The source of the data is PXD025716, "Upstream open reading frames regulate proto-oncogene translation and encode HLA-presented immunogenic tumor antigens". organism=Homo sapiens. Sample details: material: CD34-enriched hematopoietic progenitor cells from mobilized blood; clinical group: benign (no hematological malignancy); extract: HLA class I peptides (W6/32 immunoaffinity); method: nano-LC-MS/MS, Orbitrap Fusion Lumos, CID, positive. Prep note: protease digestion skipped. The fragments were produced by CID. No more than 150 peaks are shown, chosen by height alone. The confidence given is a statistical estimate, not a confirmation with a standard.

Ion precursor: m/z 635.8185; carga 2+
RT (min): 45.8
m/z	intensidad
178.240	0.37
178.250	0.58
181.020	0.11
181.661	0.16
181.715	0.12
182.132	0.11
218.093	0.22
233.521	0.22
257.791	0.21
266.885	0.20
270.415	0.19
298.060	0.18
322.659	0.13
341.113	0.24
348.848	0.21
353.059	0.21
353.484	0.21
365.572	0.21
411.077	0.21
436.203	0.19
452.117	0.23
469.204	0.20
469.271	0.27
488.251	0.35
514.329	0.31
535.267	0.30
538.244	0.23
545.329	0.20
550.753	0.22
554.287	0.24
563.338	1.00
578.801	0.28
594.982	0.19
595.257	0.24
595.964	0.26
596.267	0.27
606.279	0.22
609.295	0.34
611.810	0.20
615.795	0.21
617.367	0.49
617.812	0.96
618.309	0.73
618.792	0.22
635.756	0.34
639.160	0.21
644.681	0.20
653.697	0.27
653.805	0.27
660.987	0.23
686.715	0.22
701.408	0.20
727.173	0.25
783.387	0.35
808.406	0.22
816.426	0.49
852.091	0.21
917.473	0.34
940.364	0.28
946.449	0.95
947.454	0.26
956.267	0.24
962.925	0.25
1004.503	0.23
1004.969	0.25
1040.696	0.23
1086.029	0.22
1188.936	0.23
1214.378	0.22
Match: NPLYKEATSTF
Assignment confidence: 99%
Modified residues: none
Calculated mass: 1269.6241 Da
Error: -1.3 ppm
Explained intensity: 17%
Cleavages seen: 6 of 10
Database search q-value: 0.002
Organism: Homo sapiens
Peaks accounted for: b4 at 488.251; y10++ at 578.801; y7 at 783.387; b7 at 816.426; b8 at 917.473; y8 at 946.449; y8 iso1 at 947.454; b9 at 1004.503